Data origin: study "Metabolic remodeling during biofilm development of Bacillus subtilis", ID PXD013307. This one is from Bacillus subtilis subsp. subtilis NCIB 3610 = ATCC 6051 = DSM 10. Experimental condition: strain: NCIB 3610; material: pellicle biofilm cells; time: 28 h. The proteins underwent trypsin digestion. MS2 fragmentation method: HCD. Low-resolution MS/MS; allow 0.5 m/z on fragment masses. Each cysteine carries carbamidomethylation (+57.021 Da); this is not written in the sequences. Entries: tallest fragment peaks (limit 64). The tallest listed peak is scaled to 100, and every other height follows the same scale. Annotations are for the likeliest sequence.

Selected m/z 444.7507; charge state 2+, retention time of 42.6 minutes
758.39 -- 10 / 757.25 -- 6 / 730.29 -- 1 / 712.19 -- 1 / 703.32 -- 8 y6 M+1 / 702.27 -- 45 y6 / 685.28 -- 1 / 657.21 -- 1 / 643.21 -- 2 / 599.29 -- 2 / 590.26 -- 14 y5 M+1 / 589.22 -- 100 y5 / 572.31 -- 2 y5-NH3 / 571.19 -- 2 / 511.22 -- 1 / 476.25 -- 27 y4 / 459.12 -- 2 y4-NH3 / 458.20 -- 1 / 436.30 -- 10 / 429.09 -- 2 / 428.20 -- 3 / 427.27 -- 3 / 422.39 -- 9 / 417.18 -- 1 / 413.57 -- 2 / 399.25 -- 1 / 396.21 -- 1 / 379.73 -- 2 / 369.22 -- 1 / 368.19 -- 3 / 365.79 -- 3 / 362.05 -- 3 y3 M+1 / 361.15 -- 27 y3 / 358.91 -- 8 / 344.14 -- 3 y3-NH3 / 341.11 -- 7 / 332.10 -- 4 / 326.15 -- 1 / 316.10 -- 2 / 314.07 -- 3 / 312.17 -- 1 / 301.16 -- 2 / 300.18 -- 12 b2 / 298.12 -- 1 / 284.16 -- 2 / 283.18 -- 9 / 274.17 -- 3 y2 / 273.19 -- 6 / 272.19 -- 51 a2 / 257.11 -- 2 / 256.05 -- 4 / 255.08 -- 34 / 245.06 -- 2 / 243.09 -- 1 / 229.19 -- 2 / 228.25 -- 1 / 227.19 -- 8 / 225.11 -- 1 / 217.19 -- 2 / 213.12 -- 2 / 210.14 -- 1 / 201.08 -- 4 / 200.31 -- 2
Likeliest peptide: WLLDSVR - 99%
Molecular formula: C41H65N11O11
Calculated monoisotopic mass: 887.4865 Da
Backbone bonds with an ion: 5 of 6
Measured neutral mass: 887.487 Da
Order taken from the database: V6-R7